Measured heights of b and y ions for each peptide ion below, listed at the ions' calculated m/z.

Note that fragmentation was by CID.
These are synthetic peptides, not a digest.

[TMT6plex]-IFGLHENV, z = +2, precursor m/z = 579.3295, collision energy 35
> 232.129 10 [y2+]
> 343.254 50 [b1+]
> 361.172 20 [y3+]
> 399.247 220 [b5++]
> 463.768 380 [b6++]
> 490.323 10 [b2+]
> 498.231 70 [y4+]
> 520.790 999 [b7++]
> 547.344 40 [b3+]
> 660.428 170 [b4+]
> 797.487 140 [b5+]
> 815.405 30 [y7+]
> 926.530 40 [b6+]

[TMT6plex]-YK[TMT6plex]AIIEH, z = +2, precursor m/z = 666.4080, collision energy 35
> 285.119 20 [y2+]
> 393.234 20 [b1+]
> 398.203 30 [y3+]
> 467.810 210 [b4++]
> 511.287 10 [y4+]
> 524.352 280 [b5++]
> 582.325 20 [y5+]
> 588.873 999 [b6++]
> 750.491 30 [b2+]
> 821.529 40 [b3+]
> 934.613 100 [b4+]
> 939.582 30 [y6+]
> 1047.697 120 [b5+]
> 1176.739 230 [b6+]

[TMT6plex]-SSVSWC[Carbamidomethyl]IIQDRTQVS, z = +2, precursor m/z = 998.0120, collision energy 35
> 404.234 53 [b2+]
> 434.225 13 [y4+]
> 473.751 13 [y8++]
> 503.303 133 [b3+]
> 530.293 67 [y9++]
> 590.326 426 [y5+]
> 610.309 40 [y10++]
> 703.348 93 [y11++]
> 705.353 107 [y6+]
> 746.864 40 [y12++]
> 776.414 107 [b5+]
> 781.403 120 [b11++]
> 831.927 173 [b12++]
> 833.411 186 [y7+]
> 839.914 93 [y14++]
> 895.956 999 [b13++]
> 936.445 293 [b6+]
> 945.491 706 [b14++]
> 946.495 266 [y8+]
> 1049.529 186 [b7+]
> 1059.579 67 [y9+]
> 1162.613 240 [b8+]
> 1219.610 200 [y10+]
> 1290.671 107 [b9+]
> 1405.689 426 [y11+]
> 1492.721 160 [y12+]
> 1591.790 53 [y13+]
> 1678.822 67 [y14+]

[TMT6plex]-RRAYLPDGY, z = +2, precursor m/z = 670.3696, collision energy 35
> 354.130 10 [y3+]
> 386.271 10 [b1+]
> 388.740 10 [b4++]
> 445.282 60 [b5++]
> 451.182 50 [y4+]
> 493.809 60 [b6++]
> 542.372 220 [b2+]
> 551.322 999 [b7++]
> 564.266 20 [y5+]
> 579.833 180 [b8++]
> 613.410 10 [b3+]
> 889.557 20 [b5+]
> 954.468 10 [y8+]
> 986.610 30 [b6+]

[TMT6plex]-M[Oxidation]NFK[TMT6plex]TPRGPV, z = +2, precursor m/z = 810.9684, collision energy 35
> 313.685 145 [y6++]
> 377.206 127 [b1+]
> 428.262 73 [y4+]
> 491.249 109 [b2+]
> 492.314 145 [y7++]
> 525.314 999 [y5+]
> 548.815 91 [b5++]
> 565.848 127 [y8++]
> 597.341 18 [b6++]
> 622.869 836 [y9++]
> 626.362 400 [y6+]
> 638.317 127 [b3+]
> 675.392 708 [b7++]
> 703.903 309 [b8++]
> 752.429 73 [b9++]
> 983.620 345 [y7+]
> 995.575 182 [b4+]
> 1096.623 309 [b5+]
> 1130.688 254 [y8+]
> 1244.731 363 [y9+]

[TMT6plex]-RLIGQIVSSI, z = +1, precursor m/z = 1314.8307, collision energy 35
> 386.271 98 [b1+]
> 499.355 59 [b2+]
> 612.439 157 [b3+]
> 669.461 450 [b4+]
> 797.519 333 [b5+]
> 816.483 39 [y8+]
> 910.604 235 [b6+]
> 929.567 59 [y9+]
> 1009.672 294 [b7+]
> 1096.704 411 [b8+]
> 1183.736 999 [b9+]

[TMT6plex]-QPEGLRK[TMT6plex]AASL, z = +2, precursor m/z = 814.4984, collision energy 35
> 358.229 529 [b1+]
> 359.737 140 [y5++]
> 437.787 10 [y6++]
> 455.282 50 [b2+]
> 455.769 80 [b6++]
> 494.329 10 [y7++]
> 522.840 300 [y8++]
> 584.324 320 [b3+]
> 587.361 20 [y9++]
> 634.398 120 [b7++]
> 635.888 569 [y10++]
> 641.346 30 [b4+]
> 669.917 290 [b8++]
> 705.435 460 [b9++]
> 718.466 170 [y5+]
> 748.951 569 [b10++]
> 754.430 60 [b5+]
> 874.567 60 [y6+]
> 910.531 80 [b6+]
> 987.651 10 [y7+]
> 1044.673 380 [y8+]
> 1173.715 10 [y9+]
> 1270.768 999 [y10+]

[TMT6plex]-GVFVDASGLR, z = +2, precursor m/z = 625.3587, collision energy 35
> 287.192 70 [b1+]
> 288.203 10 [y2+]
> 345.224 10 [y3+]
> 359.198 10 [y7++]
> 386.260 100 [b2+]
> 432.257 20 [y4+]
> 503.294 999 [y5+]
> 533.328 140 [b3+]
> 618.321 30 [y6+]
> 632.397 70 [b4+]
> 717.389 50 [y7+]
> 747.424 959 [b5+]
> 818.461 60 [b6+]
> 864.457 130 [y8+]
> 905.493 60 [b7+]
> 962.514 120 [b8+]
> 963.526 80 [y9+]
> 1075.599 70 [b9+]